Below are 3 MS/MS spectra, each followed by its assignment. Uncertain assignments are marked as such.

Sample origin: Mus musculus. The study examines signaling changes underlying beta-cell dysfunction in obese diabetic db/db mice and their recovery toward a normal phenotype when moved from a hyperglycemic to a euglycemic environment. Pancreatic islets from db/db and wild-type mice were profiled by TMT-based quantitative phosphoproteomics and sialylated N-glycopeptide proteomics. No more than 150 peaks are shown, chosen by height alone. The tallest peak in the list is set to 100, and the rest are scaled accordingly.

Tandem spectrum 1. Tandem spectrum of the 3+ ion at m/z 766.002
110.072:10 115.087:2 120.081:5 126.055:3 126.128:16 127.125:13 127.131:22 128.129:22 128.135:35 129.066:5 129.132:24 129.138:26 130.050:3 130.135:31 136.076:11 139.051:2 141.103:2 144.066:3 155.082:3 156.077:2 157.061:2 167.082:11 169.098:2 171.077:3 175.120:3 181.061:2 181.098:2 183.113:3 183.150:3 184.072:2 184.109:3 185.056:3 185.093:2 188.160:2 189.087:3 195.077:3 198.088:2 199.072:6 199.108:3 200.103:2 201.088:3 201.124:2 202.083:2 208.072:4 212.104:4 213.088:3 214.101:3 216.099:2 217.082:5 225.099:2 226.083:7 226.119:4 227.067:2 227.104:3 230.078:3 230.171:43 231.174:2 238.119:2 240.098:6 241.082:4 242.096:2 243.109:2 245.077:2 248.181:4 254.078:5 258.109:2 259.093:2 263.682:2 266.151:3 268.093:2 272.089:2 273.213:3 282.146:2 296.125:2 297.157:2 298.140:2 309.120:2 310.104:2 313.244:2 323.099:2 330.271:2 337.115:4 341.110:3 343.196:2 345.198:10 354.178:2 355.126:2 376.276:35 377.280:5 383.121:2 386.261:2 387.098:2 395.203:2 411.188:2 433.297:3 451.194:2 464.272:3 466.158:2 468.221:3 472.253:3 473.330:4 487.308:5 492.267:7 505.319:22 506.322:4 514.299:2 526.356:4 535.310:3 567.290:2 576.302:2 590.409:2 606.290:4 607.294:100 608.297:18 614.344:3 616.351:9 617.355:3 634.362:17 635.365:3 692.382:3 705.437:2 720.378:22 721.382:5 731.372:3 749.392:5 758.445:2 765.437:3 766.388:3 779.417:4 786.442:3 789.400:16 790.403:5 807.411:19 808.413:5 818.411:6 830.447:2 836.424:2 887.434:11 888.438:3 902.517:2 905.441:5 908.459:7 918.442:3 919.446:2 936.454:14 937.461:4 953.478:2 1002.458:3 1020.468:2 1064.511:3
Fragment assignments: 376.276 y1 | 505.319 y2 | 634.362 y3 | 749.392 y4 | 345.198 b1 | 492.267 b2 | 607.294 b3 | 720.378 b4 | 807.411 b5 | 936.454 b6 | 1064.511 b7 | 487.308 y2-H2O | 616.351 y3-H2O | 731.372 y4-H2O | 818.411 y5-H3PO4 | 905.441 y6-H3PO4 | 1020.468 y7-H3PO4 | 789.400 b5-H2O | 918.442 b6-H2O | 464.272 a2 | 692.382 a4 | 779.417 a5 | 908.459 a6 | 183.113 internal IS-H2O | 189.087 internal SE-CO | 199.072 internal SE-H2O | 201.124 internal IS | 202.083 internal ND-CO | 217.082 internal SE | 227.067 internal DE-H2O | 230.078 internal ND | 240.098 internal EQ-H2O | 241.082 internal EE-H2O | 243.109 internal QN | 245.077 internal DE | 258.109 internal EQ | 259.093 internal EE | 120.081 Imm-F | 230.171 tag ion | 126.128 reporter | 127.125 reporter | 127.131 reporter | 128.129 reporter | 128.135 reporter | 129.132 reporter | 129.138 reporter | 130.135 reporter | 231.174 tag ion M+1 | 377.280 y1 M+1 | 506.322 y2 M+1 | 608.297 b3 M+1 | 617.355 y3-H2O M+1 | 635.365 y3 M+1 | 721.382 b4 M+1 | 790.403 b5-H2O M+1 | 808.413 b5 M+1 | 919.446 b6-H2O M+1 | 937.461 b6 M+1
Candidate sequences:
1. (+229.16)-DFDISEQNDSS(+79.97)DEEK(+229.16) (confidence 75%)
2. (+229.16)-DFDISEQNDS(+79.97)SDEEK(+229.16) (confidence 25%)
Protein: DnaJ homolog subfamily C member 1 (Dnajc1, Q61712)

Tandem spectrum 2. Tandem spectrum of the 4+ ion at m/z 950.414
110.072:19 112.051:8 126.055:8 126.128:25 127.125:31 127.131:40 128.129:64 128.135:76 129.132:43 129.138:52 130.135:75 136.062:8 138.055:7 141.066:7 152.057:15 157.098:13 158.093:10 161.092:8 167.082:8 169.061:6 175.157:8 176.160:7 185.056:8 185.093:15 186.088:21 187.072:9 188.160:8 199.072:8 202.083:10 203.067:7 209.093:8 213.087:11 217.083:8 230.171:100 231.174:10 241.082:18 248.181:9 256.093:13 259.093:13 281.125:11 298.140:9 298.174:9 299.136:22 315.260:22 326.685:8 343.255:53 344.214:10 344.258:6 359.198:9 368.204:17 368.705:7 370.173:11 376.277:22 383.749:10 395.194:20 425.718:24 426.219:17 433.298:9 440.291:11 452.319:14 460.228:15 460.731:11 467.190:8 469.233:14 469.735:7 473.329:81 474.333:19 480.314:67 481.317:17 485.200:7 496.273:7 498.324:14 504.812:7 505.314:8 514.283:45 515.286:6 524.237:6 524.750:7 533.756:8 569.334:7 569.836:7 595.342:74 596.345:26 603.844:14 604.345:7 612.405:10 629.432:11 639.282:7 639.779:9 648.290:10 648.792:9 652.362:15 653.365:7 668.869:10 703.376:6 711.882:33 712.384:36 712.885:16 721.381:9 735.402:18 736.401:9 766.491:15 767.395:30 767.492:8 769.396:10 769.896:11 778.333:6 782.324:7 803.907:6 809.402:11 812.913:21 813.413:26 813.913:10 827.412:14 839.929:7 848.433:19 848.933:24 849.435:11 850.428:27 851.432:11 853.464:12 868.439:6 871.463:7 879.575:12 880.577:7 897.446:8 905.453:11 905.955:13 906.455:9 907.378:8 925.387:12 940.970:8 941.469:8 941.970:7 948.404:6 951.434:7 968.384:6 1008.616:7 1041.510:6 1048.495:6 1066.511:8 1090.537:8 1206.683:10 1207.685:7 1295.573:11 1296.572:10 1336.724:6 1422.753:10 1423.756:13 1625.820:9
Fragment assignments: none
Candidate sequences: no peptide assigned

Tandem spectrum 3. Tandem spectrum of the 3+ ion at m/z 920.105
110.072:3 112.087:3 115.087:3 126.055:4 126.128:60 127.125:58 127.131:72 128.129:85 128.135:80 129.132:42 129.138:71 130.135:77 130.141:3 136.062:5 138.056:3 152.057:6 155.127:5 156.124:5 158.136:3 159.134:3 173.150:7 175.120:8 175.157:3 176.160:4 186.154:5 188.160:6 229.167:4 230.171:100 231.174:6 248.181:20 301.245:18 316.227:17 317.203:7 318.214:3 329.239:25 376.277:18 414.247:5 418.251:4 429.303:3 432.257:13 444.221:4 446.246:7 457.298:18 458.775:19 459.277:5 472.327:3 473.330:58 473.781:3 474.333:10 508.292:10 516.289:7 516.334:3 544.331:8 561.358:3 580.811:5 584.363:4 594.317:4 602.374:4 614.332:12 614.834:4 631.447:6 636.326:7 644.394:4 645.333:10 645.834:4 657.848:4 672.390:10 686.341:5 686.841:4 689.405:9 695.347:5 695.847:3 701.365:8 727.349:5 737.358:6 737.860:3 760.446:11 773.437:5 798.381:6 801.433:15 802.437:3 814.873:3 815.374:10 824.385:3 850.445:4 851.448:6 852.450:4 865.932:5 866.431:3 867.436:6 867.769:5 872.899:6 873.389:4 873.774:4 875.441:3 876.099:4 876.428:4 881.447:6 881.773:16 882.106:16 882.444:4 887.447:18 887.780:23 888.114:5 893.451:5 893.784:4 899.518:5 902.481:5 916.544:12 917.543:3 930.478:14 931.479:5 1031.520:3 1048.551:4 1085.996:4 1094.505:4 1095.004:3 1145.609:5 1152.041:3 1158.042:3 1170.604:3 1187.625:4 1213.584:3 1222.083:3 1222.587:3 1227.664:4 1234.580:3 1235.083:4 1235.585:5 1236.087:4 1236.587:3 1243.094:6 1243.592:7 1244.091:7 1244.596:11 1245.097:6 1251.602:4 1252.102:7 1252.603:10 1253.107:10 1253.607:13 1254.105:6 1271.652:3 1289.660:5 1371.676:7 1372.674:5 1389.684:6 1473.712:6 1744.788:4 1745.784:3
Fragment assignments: 376.277 y1 | 473.330 y2 | 602.374 y3 | 689.405 y4 | 760.446 y5 | 916.544 y6 | 458.775 y6^2 | 516.289 y7^2 | 580.811 y8^2 | 1289.660 y9 | 645.333 y9^2 | 329.239 b1 | 457.298 b2 | 544.331 b3 | 672.390 b4 | 801.433 b5 | 930.478 b6 | 1031.520 b7 | 1187.625 b8 | 594.317 b8^2 | 584.363 y3-H2O | 899.518 y6-NH3 | 1271.652 y9-H2O | 636.326 y9-H2O^2 | 1473.712 y11-H3PO4 | 737.358 y11-H3PO4^2 | 865.932 y13-H3PO4^2 | 1170.604 b8-NH3 | 1371.676 b10-H3PO4 | 686.341 b10-H3PO4^2 | 1744.788 b13-H3PO4 | 872.899 b13-H3PO4^2 | 1094.505 b17-H3PO4^2 | 301.245 a1 | 429.303 a2 | 516.334 a3 | 644.394 a4 | 773.437 a5 | 902.481 a6 | 887.447 precursor-H3PO4^3 | 444.221 internal RASE | 112.087 Imm-R-NH3 | 230.171 tag ion | 126.128 reporter | 127.125 reporter | 127.131 reporter | 128.129 reporter | 128.135 reporter | 129.132 reporter | 129.138 reporter | 130.135 reporter | 130.141 reporter | 231.174 tag ion M+1 | 459.277 y6^2 M+1 | 474.333 y2 M+1 | 645.834 y9^2 M+1 | 686.841 b10-H3PO4^2 M+1 | 737.860 y11-H3PO4^2 M+1 | 802.437 b5 M+1 | 866.431 y13-H3PO4^2 M+1 | 873.389 b13-H3PO4^2 M+1 | 887.780 precursor-H3PO4^3 M+1 | 888.114 precursor-H3PO4^3 M+2 | 917.543 y6 M+1 | 931.479 b6 M+1 | 1095.004 b17-H3PO4^2 M+1 | 1372.674 b10-H3PO4 M+1 | 1745.784 b13-H3PO4 M+1
Candidate sequences:
1. (+229.16)-VQSQEETRS(+79.97)DEEDRASEPK(+229.16) (confidence 99%)
Chemical formula: C103[13C]8H183N30[15N]2O47P
Protein: Zinc finger CCCH domain-containing protein 18 (Zc3h18, Q0P678)